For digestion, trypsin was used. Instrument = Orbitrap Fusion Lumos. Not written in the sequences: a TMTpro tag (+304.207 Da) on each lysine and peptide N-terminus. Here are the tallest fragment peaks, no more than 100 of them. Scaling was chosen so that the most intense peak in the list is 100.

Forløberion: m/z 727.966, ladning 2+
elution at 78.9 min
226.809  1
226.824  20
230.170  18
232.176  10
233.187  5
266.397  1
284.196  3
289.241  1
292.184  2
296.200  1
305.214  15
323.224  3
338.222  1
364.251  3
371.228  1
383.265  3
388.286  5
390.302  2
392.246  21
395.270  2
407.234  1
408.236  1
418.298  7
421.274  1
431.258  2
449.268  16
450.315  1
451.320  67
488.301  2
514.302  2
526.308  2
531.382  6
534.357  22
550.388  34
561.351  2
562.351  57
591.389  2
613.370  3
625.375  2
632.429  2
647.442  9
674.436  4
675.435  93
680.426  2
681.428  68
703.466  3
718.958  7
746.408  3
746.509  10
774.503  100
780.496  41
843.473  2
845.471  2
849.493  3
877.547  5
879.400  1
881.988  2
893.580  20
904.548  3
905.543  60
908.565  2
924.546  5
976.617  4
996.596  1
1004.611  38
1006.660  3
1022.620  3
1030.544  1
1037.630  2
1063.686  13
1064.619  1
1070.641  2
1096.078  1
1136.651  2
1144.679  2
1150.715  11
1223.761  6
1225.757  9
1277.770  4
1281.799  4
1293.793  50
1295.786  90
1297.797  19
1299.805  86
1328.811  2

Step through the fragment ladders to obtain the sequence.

With a charge of 2+, the precursor at m/z 727.966 amounts to 1453.917 Da as a neutral molecule.

The y-ion series, read from the C-terminus, with a start of 19.018 (water plus a proton):
y1 451.320: +432.302 = K(+304.21)
y2 550.388: +99.068 = V
y3 681.428: +131.040 = M
y4 780.496: +99.068 = V
y5 893.580: +113.084 = L/I
y6 1006.660: +113.080 = L/I
y7 1063.686: +57.026 = G
Subtracting the last y ion from MH+: 391.24 = S with the terminal +304.21

b series from the N-terminal end, starting value H+ (1.007):
b1 392.246: +391.239 = S with the terminal +304.21
b2 449.268: +57.022 = G
b3 562.351: +113.083 = L/I
b4 675.435: +113.084 = L/I
b5 774.503: +99.068 = V
b6 905.543: +131.040 = M
b7 1004.611: +99.068 = V
Last b -> MH+ - H2O (whole peptide): 432.30 = K(+304.21)

Assigned peptide SGLLVMVK, theoretical mass 1453.919 Da. Caveat: nothing in these steps tells L from I.

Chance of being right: 99%
What each peak is: 451.32 (y1), 550.39 (y2), 681.43 (y3), 780.50 (y4), 893.58 (y5), 1006.66 (y6), 1063.69 (y7), 392.25 (b1), 449.27 (b2), 562.35 (b3), 675.44 (b4), 774.50 (b5), 905.54 (b6), 1004.61 (b7), 431.26 (b2-H2O), 364.25 (a1), 421.27 (a2), 534.36 (a3), 647.44 (a4), 746.51 (a5), 877.55 (a6), 976.62 (a7), 718.96 (precursor-H2O++), 284.20 (internal GLL), 383.27 (internal GLLV), 305.21 (tag ion)